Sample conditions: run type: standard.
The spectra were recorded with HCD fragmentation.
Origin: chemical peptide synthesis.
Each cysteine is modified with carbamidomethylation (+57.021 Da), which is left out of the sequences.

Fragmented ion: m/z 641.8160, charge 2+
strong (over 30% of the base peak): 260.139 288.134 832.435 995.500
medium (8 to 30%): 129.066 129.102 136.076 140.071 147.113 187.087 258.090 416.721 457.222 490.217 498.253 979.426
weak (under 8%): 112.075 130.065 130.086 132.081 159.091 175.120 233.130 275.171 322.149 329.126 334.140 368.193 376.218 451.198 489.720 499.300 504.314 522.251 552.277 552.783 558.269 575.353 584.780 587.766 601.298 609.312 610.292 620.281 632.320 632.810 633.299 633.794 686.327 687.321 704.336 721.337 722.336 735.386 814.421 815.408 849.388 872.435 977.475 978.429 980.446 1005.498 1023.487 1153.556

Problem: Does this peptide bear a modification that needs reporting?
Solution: No, none to report.

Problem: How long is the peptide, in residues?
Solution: Peptide length = 10 residues.

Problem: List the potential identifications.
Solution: TWYPCAKTQK
Confidence: very strong, 99%

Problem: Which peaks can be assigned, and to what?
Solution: 129.102 is y1-18, 130.086 is y1-17, 136.076 is imm Y, 147.113 is y1, 159.091 is imm W, 258.090 is PC internal, 260.139 is a2, 275.171 is y2, 288.134 is b2, 329.126 is PCA internal, 368.193 is y6(2+), 376.218 is y3, 416.721 is y7(2+), 451.198 is b3, 457.222 is PCAK internal, 498.253 is y8(2+), 504.314 is y4, 558.269 is PCAKT internal, 575.353 is y5, 632.810 is p-18(2+), 633.299 is p-17(2+), 686.327 is PCAKTQ internal, 735.386 is y6, 814.421 is y7-18, 815.408 is y7-17, 832.435 is y7, 995.500 is y8

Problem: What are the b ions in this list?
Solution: b2 and b3.